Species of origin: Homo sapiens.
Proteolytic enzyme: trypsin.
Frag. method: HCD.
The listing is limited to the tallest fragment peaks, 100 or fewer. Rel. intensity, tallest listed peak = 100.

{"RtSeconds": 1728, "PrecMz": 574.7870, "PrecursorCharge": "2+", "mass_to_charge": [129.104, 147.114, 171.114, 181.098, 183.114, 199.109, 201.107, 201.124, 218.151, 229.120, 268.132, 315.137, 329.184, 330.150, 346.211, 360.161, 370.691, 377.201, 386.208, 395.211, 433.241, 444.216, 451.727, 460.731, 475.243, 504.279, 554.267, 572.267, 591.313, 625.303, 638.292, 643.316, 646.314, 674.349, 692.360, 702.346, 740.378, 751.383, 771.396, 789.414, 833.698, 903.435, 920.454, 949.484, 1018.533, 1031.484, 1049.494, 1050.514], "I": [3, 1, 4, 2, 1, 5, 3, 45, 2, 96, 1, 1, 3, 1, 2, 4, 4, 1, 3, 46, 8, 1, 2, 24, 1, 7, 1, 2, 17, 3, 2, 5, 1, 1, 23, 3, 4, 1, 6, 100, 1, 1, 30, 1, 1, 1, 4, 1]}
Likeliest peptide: VEMPTSASQAK [very high, 99%]
Formula: C47H81N13O18S
Explained intensity: 92%
Cleavages seen: 10 of 10
Species: Homo sapiens
Measured neutral mass: 1147.559 Da
Order not fixed by the main ion series: none
Matched peaks: y1-H2O = 129.104; y1 = 147.114; PT-CO internal = 171.114; PT-H2O internal = 181.098; PT internal = 199.109; a2 = 201.124; y2 = 218.151; b2 = 229.120; y3-NH3 = 329.184; MPT internal = 330.150; y3 = 346.211; b3 = 360.161; y8-H2O++ = 386.208; y8++ = 395.211; y4 = 433.241; y9-H2O++ = 451.727; y9++ = 460.731; y5 = 504.279; PTSASQ internal = 572.267; y6 = 591.313; y7-H2O = 674.349; y7 = 692.360; y8-H2O = 771.396; y8 = 789.414; y9-NH3 = 903.435; y9 = 920.454; y10-H2O = 1031.484; y10 = 1049.494